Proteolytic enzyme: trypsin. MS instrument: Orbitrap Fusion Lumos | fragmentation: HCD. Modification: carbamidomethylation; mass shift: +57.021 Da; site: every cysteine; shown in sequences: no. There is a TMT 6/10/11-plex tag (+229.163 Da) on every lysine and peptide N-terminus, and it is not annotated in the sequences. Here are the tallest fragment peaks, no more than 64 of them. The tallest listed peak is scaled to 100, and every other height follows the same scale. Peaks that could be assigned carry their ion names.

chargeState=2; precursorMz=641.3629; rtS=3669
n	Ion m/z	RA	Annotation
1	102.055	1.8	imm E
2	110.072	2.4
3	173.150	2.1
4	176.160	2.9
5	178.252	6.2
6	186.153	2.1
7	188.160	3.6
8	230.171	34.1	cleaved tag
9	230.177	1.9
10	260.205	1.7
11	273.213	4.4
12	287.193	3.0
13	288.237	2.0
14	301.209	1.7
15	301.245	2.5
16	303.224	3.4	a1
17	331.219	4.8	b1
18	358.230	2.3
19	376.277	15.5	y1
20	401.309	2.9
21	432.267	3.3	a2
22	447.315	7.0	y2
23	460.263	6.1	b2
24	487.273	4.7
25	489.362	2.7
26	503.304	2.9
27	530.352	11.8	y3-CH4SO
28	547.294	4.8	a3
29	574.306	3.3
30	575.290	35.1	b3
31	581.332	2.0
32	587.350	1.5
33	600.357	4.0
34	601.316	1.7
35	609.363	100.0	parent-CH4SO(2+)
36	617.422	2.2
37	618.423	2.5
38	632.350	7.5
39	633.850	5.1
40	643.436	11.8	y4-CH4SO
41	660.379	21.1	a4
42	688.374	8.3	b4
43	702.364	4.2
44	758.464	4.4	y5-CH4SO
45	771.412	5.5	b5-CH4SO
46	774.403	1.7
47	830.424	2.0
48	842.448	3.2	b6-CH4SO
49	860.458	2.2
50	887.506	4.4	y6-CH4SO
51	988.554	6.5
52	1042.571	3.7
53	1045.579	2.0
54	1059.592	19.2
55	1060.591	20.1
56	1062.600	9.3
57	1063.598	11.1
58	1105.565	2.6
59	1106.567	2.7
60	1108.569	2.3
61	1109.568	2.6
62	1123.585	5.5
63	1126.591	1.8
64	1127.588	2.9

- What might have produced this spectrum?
  TEDIM[Oxidation]AK (0.99)
Probable second peptide in the scan: GASEQAGNTEEGALK (3+), giving b2 358.230, y2 489.362, b4 574.306, y4 617.422, b5 702.364, b7 830.424